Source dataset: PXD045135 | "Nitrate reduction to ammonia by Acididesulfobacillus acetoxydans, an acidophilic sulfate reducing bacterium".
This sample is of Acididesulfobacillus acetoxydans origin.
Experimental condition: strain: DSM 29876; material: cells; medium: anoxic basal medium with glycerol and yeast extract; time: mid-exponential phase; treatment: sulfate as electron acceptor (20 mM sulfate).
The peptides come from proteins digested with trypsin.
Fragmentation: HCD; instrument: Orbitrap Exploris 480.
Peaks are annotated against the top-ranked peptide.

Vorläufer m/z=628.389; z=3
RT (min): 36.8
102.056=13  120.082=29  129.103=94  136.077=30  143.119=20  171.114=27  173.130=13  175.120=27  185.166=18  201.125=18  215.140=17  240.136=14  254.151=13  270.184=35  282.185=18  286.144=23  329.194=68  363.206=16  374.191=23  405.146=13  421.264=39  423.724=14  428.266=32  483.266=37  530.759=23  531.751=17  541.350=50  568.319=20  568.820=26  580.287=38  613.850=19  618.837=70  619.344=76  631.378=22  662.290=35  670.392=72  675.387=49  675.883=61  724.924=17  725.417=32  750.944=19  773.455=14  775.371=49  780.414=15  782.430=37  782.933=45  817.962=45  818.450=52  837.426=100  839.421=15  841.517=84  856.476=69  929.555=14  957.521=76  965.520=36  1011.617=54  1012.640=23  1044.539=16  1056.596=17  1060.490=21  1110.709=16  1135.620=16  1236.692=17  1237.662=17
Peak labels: 631.38: y6, 841.52: y8, 421.26: y8 2+, 1011.62: y10, 1110.71: y11, 750.94: y15 2+, 171.11: b2, 270.18: b3, 773.46: b8, 929.56: b10, 129.10: y1-H2O, 143.12: a2, 102.06: imm. E, 136.08: imm. Y
First choice: IGVIGLGYVGLPLAVEKGK
Estimated probability: 0.90
Theoretical neutral mass: 1882.1292 Da
Share of listed intensity explained: 22%
Protein: UDP-N-acetyl-D-glucosamine 6-dehydrogenase (DEACI_0263, A0A8S0XUQ6)
Protein's organism: Acididesulfobacillus acetoxydans
Neutral mass: 1882.145 Da
Stretches of unproven order: I1-G2, G5-Y8, P12-L13, A14-K19
Further peaks fit a co-eluting peptide: LSVTWELVPGR, 2+, precursor 628.86. Ions: 175.12: y1, 201.13: b2, 329.19: y3, 428.27: y4, 541.35: y5, 670.39: y6, 856.48: y7, 957.52: y8, 1056.60: y9